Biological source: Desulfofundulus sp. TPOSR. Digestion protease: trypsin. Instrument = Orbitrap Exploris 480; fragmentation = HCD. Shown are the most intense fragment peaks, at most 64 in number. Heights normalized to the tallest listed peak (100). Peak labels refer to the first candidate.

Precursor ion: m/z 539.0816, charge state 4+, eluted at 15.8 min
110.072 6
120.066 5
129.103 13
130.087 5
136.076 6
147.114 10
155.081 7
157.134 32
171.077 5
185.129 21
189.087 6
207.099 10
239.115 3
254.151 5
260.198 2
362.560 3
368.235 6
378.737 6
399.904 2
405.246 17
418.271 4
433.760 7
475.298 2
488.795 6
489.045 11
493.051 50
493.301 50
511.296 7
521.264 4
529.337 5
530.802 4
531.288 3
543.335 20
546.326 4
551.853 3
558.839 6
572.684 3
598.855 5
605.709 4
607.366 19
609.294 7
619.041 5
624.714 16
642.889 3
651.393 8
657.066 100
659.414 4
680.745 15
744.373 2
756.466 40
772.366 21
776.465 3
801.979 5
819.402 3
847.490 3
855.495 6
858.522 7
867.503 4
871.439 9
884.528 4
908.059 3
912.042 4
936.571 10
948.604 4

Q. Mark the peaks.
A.
- Imm-H, 110.072
- y1-H2O+, 129.103
- y1-NH3+, 130.087
- y1+, 147.114
- internal PG, 155.081
- a2+, 157.134
- b2+, 185.129
- internal PGV, 254.151
- y2+, 260.198
- y7++, 378.737
- y4+, 418.271
- y8-H2O++, 433.760
- y18++++, 493.051
- y18++++ 13C, 493.301
- y9++, 511.296
- y5+, 546.326
- y15+++, 572.684
- y16+++, 605.709
- y17+++, 624.714
- y18+++, 657.066
- y6+, 659.414
- y19+++, 680.745
- y7+, 756.466
- y14++, 801.979
- y15++, 858.522
- y8-NH3+, 867.503
- y8+, 884.528
- y16++, 908.059
- y17++, 936.571

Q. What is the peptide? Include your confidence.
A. IAPGVITRKPVHQPLQTGLK
Confidence: high